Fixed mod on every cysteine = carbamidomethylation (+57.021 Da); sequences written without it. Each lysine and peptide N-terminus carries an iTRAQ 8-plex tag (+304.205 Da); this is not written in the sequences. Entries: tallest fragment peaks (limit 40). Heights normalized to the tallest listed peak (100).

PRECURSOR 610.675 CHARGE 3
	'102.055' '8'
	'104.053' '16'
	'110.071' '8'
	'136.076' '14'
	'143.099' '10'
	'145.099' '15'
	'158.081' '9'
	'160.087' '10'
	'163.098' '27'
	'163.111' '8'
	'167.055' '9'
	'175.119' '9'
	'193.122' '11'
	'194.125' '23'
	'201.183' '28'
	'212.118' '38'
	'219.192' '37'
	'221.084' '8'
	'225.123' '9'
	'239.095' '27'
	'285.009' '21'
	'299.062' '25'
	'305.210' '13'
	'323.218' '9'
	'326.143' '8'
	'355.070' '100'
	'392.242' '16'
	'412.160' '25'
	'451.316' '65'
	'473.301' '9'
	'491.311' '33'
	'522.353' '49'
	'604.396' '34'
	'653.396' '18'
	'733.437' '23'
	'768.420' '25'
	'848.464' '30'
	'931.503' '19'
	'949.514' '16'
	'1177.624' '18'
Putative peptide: SVLEDTLDMAK
How sure: 0.99
Modified residues: only the fixed ones
Share of listed intensity explained: 44%
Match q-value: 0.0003
Source protein: NACHT domain-containing protein (C7M84_006752, A0A423TEA7)
Residues: 699-709
Protein's organism: Penaeus vannamei
Interpreted peaks:
102.055,imm E
104.053,imm M
305.210,whole tag
392.242,b(1)
451.316,y(1)
473.301,b(2)-H2O
491.311,b(2)
522.353,y(2)
604.396,b(3)
653.396,y(3)
733.437,b(4)
768.420,y(4)
848.464,b(5)
931.503,b(6)-H2O
949.514,b(6)
1177.624,b(8)

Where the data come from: The analysed material came from Penaeus vannamei. Recorded for this sample: material: hepatopancreas; treatment: white spot syndrome virus infection; time: 12 h post infection. Proteolysis was carried out with trypsin. Source instrument: Q Exactive HF.